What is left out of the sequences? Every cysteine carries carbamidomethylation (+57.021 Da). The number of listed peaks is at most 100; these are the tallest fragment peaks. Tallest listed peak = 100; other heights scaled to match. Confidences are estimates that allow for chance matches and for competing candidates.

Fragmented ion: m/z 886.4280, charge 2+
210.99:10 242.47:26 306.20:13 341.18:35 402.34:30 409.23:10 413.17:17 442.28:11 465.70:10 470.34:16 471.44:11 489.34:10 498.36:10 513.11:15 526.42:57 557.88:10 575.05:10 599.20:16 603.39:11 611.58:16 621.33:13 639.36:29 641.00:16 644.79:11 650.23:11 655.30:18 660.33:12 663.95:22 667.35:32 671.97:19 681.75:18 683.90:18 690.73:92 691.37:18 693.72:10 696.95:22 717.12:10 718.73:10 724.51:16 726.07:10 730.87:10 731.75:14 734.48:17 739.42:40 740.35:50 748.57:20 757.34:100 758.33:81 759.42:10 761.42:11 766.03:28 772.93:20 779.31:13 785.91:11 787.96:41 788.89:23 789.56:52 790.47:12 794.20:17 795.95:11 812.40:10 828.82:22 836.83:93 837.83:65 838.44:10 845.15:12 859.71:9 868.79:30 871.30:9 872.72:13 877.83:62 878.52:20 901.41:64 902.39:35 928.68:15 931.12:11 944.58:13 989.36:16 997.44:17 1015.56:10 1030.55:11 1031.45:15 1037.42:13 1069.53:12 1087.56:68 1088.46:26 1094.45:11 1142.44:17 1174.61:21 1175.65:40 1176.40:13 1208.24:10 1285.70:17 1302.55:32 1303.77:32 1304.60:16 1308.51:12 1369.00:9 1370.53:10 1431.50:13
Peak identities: 402.34 [y4]; 660.33 [y6 +EE]; 757.34 [y7 +P]; 901.41 [y9 +GS]; 1030.55 [y10 +E]; 1087.56 [y11 +G]; 1174.61 [y12 +S]; 1302.55 [y13 +Q]; 1431.50 [y14 +E]; 766.03 [y15²⁺ +V]; 341.18 [b3 +LQV]; 470.34 [b4 +E]; 871.30 [b8]; 1015.56 [b10 +GS]; 1370.53 [b13 +PEE]; 740.35 [y7-NH3]; 667.35 [b6-H2O]; 997.44 [b10-H2O]; 1094.45 [b11-H2O]; 442.28 [a4]; 877.83 [precursor-H2O²⁺]; 902.39 [y9 iso1]; 1088.46 [y11 iso1]
Possible peptides:
* LQVEQSGEGSPEEGAVR, 99%
Formula: C72H118N22O30
Mass error: +1.7 ppm
Share of listed intensity explained: 31%
Order taken from the database: L1-Q2, G9-S10, G14-R17

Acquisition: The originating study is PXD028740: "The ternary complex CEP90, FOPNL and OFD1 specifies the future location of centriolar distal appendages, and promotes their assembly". The analysed material came from Homo sapiens. Conditions of this sample: strain: HEK293 Flp-In T-REx; material: centrosome-nucleus complexes; extract: streptavidin pull-down (BioID). Digestion enzyme: trypsin. Spectra from Orbitrap Fusion, fragmentation method CID. Fragments were measured at unit resolution, so match them within 0.5 m/z.